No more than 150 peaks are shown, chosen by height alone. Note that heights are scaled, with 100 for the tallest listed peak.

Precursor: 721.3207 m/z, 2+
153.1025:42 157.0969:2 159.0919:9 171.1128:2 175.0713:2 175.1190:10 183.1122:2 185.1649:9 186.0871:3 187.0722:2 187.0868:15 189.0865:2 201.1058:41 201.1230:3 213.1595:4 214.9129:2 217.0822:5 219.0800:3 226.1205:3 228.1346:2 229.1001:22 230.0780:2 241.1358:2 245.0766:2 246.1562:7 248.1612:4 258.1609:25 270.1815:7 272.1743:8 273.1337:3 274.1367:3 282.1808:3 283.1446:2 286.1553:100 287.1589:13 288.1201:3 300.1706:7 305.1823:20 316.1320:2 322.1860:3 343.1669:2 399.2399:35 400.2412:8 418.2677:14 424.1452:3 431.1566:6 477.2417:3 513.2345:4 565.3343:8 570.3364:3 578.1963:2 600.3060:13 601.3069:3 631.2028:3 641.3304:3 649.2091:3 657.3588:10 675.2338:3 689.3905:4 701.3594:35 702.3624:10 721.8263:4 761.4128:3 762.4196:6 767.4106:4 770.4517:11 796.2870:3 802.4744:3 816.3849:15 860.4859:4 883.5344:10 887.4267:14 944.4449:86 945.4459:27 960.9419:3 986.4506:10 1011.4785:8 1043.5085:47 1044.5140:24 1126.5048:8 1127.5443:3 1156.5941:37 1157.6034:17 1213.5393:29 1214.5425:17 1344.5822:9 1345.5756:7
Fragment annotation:
mz,ion
248.16,y2
305.18,y3
418.27,y4
565.33,y5
767.41,y7
1011.48,y9
1126.50,y10
1213.54,y11
1344.58,y12
229.10,b2
316.13,b3
431.16,b4
675.23,b6
201.11,a2
1214.54,y11 M+1
1345.58,y12 M+1
Best match: PMSDEDMAFIGTK
Conf.: 99%
Calculated monoisotopic mass: 1440.6265 Da
Error: +0.2 ppm
Matched intensity: 20%
Backbone bonds with an ion: 9 of 12
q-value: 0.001
Protein match: Limiting CO2-inducible protein B/C beta carbonyic anhydrase domain-containing protein (THAPSDRAFT_1093, B8BPY6)

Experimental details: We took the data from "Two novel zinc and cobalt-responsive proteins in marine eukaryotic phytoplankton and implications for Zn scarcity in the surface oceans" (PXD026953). Sample details: organism: Thalassiosira pseudonana; strain: CCMP1335; material: whole cells; treatment: cobalt added (no zinc); time: log phase; medium: EDTA-buffered trace metal seawater medium. Digested with trypsin. What were the spectra measured on? Q Exactive.